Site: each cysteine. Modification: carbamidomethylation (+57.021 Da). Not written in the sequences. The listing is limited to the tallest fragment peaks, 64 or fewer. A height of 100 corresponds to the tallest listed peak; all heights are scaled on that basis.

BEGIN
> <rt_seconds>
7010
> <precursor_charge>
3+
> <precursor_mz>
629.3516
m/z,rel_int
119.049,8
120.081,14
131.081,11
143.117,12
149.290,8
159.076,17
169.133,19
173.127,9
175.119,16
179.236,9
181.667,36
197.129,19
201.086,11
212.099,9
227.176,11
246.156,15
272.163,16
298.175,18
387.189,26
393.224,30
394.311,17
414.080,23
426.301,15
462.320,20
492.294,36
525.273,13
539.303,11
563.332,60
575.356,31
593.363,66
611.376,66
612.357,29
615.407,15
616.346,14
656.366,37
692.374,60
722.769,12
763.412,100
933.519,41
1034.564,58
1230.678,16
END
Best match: SALDLGVPVTGIAEAVFAR
Probability: 99%
Also possible: none in contention
Mods: none; Chemical formula: C85H140N22O26; Precursor error: +1.1 ppm; Matched intensity: 59%; Taxon: Mycobacterium tuberculosis
Explained peaks: 763.412 [y7] | 692.374 [y6] | 563.332 [y5] | 1034.564 [y10] | 933.519 [y9] | 656.366 [b7] | 492.294 [y4] | 393.224 [y3] | 387.189 [b4] | 169.133 [int(VP-CO)] | 197.129 [int(VP)] | 298.175 [int(PVT)] | 159.076 [b2] | 272.163 [b3] | 1230.678 [y12] | 175.119 [y1] | 246.156 [y2] | 120.081 [F immonium] | 201.086 [int(AE)] | 131.081 [a2]

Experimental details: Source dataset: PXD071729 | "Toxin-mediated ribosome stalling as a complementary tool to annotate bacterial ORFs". Source organism: Mycobacterium tuberculosis H37Rv. Digestion was done with trypsin. Acquisition was done on Orbitrap Eclipse.